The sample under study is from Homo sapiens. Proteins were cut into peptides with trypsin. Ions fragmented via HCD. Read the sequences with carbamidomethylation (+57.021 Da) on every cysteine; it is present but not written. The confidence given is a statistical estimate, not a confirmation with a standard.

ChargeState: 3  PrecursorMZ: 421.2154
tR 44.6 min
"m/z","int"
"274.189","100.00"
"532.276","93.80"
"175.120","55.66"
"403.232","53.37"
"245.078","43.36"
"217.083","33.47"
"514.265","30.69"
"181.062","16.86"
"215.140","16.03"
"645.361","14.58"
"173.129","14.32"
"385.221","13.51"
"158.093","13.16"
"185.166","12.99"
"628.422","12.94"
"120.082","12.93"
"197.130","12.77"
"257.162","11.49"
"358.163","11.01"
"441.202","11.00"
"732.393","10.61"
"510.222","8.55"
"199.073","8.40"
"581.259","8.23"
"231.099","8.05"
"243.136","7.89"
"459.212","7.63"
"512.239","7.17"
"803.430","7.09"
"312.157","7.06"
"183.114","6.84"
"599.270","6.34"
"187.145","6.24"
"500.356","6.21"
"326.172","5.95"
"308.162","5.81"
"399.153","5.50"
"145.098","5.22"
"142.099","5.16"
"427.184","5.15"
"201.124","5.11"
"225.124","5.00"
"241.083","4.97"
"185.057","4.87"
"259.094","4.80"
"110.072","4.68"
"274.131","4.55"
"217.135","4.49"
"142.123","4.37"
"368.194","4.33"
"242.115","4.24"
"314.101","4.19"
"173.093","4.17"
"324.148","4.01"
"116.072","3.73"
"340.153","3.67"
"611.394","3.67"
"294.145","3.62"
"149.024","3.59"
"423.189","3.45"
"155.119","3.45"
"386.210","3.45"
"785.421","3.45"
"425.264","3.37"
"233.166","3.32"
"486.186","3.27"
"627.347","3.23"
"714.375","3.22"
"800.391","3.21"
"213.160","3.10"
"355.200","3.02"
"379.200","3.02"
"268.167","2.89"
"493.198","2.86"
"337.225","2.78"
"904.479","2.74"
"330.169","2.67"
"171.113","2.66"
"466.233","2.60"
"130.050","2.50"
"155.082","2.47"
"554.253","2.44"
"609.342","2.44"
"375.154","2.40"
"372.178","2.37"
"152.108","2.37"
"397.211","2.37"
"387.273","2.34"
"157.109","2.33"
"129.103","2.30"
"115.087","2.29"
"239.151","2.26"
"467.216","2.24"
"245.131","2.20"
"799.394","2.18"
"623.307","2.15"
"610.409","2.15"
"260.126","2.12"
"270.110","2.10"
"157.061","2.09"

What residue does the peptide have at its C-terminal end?
Arginine, i.e. R.

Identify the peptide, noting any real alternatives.
DELTASLEEVR, near certain

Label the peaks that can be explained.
{"175.120": "y1", "274.189": "y2", "403.232": "y3", "532.276": "y4", "645.361": "y5", "732.393": "y6", "803.430": "y7", "904.479": "y8", "245.078": "b2", "358.163": "b3", "459.212": "b4", "157.109": "y1-H2O", "158.093": "y1-NH3", "257.162": "y2-NH3", "385.221": "y3-H2O", "386.210": "y3-NH3", "514.265": "y4-H2O", "627.347": "y5-H2O", "785.421": "y7-H2O", "340.153": "b3-H2O", "441.202": "b4-H2O", "512.239": "b5-H2O", "599.270": "b6-H2O", "217.083": "a2", "330.169": "a3", "145.098": "internal-TA-CO", "155.082": "internal-TA-H2O", "173.093": "internal-TA", "173.129": "internal-SL-CO", "183.114": "internal-SL-H2O", "187.145": "internal-LT-CO", "197.130": "internal-LT-H2O", "201.124": "internal-SL", "215.140": "internal-LT", "225.124": "internal-EL-H2O", "231.099": "internal-EE-CO", "241.083": "internal-EE-H2O", "242.115": "internal-TAS-H2O", "243.136": "internal-EL", "259.094": "internal-EE", "260.126": "internal-TAS", "372.178": "internal-LEE"}

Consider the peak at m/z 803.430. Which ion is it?
The peak at m/z 803.430 is the ion y7, which here means the last 7 residues (ASLEEVR), charge 1+.